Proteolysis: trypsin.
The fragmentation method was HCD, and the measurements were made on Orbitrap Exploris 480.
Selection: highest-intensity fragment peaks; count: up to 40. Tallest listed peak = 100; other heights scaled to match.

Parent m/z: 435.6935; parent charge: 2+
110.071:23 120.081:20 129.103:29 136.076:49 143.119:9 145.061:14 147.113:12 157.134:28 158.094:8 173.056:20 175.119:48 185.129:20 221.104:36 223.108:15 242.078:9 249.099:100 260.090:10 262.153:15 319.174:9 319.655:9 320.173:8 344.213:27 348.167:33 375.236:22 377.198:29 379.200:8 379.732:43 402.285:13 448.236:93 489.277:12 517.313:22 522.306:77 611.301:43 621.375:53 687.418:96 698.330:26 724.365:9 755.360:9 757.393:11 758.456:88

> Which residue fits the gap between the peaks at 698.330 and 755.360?
They sit 57.030 apart, and that matches glycine (G) (residue mass 57.021).

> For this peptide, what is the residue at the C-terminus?
Arginine, written R.

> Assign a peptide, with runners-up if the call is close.
DGSYAMAR 0.99

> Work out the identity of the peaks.
imm Y at 136.08; a2 at 145.06; y1-NH3 at 158.09; b2 at 173.06; y1 at 175.12; b3-H2O at 242.08; b3 at 260.09; y3 at 377.20; y4 at 448.24; y5 at 611.30; y6 at 698.33; y7 at 755.36
Likely interfering peptide: IAGLDVKR, 2+, precursor 436.27. Ions: b2 at 185.13; y3 at 402.29; y4 at 517.31; y6 at 687.42; y7 at 758.46